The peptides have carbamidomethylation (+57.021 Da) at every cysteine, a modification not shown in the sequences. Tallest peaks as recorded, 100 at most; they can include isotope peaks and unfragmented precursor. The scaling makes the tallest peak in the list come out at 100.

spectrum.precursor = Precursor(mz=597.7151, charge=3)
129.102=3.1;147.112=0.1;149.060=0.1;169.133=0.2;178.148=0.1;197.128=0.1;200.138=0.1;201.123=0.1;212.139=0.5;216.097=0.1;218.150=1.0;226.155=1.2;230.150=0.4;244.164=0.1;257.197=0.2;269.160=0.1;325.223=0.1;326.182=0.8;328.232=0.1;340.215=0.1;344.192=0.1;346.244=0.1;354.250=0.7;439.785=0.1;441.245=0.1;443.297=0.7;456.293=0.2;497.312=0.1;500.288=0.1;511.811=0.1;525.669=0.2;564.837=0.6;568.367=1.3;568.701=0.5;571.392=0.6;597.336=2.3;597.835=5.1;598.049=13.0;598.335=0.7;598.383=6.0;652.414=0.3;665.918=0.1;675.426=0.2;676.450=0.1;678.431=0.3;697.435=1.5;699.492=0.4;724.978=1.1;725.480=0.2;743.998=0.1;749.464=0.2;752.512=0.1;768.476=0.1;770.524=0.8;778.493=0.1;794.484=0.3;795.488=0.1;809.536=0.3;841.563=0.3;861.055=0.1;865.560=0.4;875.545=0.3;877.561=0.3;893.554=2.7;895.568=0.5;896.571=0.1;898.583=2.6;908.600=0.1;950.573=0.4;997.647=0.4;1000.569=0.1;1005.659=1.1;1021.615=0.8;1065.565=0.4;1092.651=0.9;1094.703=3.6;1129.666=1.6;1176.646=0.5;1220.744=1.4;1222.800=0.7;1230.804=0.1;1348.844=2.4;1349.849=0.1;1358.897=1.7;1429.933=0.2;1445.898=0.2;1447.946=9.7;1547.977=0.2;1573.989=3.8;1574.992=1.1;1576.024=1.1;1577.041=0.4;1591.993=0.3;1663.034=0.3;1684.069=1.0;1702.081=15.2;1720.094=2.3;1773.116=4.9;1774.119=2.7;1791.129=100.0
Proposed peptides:
- GGTKPKKPVGAAKKPKKA	90%
Monoisotopic mass: 1790.1254 Da | Intensity explained: 73% | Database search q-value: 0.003 | Source protein: Histone H1.2 (H1-2, P16403) | Position in protein: 124-141 | Protein's organism: Homo sapiens | Order not shown by the fragments: G1-T3
Identified fragments: y2-H2O (200.138), y2-NH3 (201.123), b3 (216.097), y2 (218.150), internal-KPV (325.223), b4-H2O (326.182), y3-H2O (328.232), b7-H2O++ (340.215), b4 (344.192), y3 (346.244), internal-KPK (354.250), b5 (441.245), y4 (443.297), y5 (571.392), b14-H2O++ (665.918), b7 (697.435), y6 (699.492), y7 (770.524), b16-H2O++ (778.493), b8 (794.484), b8 13C (795.488), y8 (841.563), a9 (865.560), b9-H2O (875.545), b9 (893.554), y9 (898.583), b10 (950.573), y10 (997.647), b11 (1021.615), b12 (1092.651), y11 (1094.703), b13 (1220.744), y12 (1222.800), b14 (1348.844), b14 13C (1349.849), b15 (1445.898), y14 (1447.946), b16 (1573.989), b16 13C (1574.992), b17-H2O (1684.069), b17 (1702.081), parent (1791.129)

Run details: The sample analysed here came from Homo sapiens. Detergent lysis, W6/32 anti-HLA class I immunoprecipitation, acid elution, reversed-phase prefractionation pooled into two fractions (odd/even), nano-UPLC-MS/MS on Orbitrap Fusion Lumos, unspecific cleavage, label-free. Experimental condition: strain: Jurkat; material: cells; health: T-cell acute lymphoblastic leukemia; treatment: lysis with sodium deoxycholate; dose: 0.25% (w/v); extract: HLA class I immunoprecipitation (W6/32); fraction: pooled even fractions. There was no protease digestion in this experiment. Source instrument: Orbitrap Fusion Lumos.